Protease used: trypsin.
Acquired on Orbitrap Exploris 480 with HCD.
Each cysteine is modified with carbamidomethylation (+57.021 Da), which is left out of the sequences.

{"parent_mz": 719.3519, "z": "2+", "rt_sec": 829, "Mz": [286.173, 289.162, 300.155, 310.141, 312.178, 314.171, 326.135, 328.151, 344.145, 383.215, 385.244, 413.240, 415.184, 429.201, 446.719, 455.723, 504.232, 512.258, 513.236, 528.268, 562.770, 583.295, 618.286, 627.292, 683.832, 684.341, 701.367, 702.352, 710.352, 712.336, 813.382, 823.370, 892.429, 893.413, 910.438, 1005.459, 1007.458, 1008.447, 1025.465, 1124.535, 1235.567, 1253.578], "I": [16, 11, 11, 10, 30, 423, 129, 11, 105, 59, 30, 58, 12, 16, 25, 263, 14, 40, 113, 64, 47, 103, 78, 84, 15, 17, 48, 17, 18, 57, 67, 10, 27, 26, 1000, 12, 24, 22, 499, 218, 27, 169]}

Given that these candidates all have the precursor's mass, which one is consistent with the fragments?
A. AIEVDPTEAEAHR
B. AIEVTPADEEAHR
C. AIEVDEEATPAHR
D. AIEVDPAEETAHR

Answer: A, AIEVDPTEAEAHR.

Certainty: firm
Peak assignments: 312.178 is y(2), 383.215 is y(3), 512.258 is y(4), 583.295 is y(5), 712.336 is y(6), 813.382 is y(7), 910.438 is y(8), 455.723 is y(8)²⁺, 1025.465 is y(9), 513.236 is y(9)²⁺, 1124.535 is y(10), 562.770 is y(10)²⁺, 1253.578 is y(11), 627.292 is y(11)²⁺, 683.832 is y(12)²⁺, 314.171 is b(3), 413.240 is b(4), 528.268 is b(5), 892.429 is y(8)-H2O, 893.413 is y(8)-NH3, 446.719 is y(8)-H2O²⁺, 1007.458 is y(9)-H2O, 1008.447 is y(9)-NH3, 504.232 is y(9)-H2O²⁺, 1235.567 is y(11)-H2O, 618.286 is y(11)-H2O²⁺, 286.173 is a(3), 385.244 is a(4), 710.352 is precursor-H2O²⁺, 310.141 is PTE-H2O internal, 326.135 is EVD-H2O internal, 328.151 is PTE internal, 344.145 is EVD internal